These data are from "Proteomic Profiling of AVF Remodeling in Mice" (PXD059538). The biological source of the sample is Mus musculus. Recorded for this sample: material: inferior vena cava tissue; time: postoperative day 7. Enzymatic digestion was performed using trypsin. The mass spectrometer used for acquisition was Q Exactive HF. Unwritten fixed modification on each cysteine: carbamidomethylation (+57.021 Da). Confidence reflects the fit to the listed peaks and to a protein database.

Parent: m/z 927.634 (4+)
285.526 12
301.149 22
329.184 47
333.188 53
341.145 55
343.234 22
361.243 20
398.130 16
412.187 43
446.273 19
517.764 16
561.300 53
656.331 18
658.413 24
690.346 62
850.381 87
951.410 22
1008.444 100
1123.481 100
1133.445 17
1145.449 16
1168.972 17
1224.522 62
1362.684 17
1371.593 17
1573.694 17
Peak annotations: 333.188 -> y3 +TGR; 446.273 -> y4 +L; 561.300 -> y5 +D; 690.346 -> y6 +E; 850.381 -> y7 +C; 951.410 -> y8 +T; 1008.444 -> y9 +G; 1123.481 -> y10 +D; 1224.522 -> y11 +T; 1371.593 -> y12 +F; 412.187 -> b4; 1168.972 -> b20++; 341.145 -> int. PDQ
Sequence: APDQPLDSPHVCRPCDCESDFTDGTCEDLTGR (prob. 0.90)
Formula: C148H227N45O59S4 | Share of listed intensity explained: 72% | Bonds covered: 11 of 31 | Protein: Laminin subunit alpha-5 (Lama5, Q61001) | Protein's organism: Mus musculus | Neutral mass: 3706.507 Da | Stretches of unproven order: A1-Q4, P5-D20, T30-R32